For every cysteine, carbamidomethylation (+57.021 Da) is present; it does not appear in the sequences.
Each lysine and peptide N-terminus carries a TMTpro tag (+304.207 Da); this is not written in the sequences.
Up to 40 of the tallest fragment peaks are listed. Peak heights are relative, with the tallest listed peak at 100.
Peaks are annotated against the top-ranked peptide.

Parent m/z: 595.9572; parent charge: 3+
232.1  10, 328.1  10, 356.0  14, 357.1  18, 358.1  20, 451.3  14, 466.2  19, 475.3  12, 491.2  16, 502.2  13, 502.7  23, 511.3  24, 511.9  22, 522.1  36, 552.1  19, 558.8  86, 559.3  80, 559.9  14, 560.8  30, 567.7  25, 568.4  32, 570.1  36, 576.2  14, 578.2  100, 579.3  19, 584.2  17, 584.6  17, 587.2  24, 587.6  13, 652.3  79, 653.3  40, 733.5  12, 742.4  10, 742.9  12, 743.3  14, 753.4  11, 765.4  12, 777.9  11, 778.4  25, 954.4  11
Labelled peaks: 232.1: y2; 466.2: y4; 652.3: y6; 765.4: y7; 584.2: y11(2+); 491.2: b2; 511.3: b7(2+); 567.7: b8(2+); 742.4: b11(2+); 777.9: b12(2+); 578.2: y5-17; 502.2: b7-18(2+); 558.8: b8-18(2+); 733.5: b11-18(2+); 579.3: y5-17+i; 653.3: y6+i
Best hit: DAQDDATLGEYAGR (0.90)
Modified residues: only the fixed ones; Theoretical neutral mass: 1784.8502 Da; Share of listed intensity explained: 49%; From protein: Transcription termination/antitermination protein NusA (nusA, A0A291QH72); Species: Streptomyces formicae; Observed mass: 1784.850 Da; Residues whose order the peaks leave open: D1-A2, D4-T7, G9-E10, G13-R14

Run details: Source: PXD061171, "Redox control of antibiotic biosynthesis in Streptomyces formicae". The sample originates from Streptomyces formicae. Conditions of this sample: material: whole-cell biomass; medium: SFM agar; time: 5 days growth. Proteins were digested with trypsin. Tandem mass spectra were obtained on Orbitrap Eclipse by means of CID fragmentation. The fragment scans are low resolution (about ±0.5 m/z).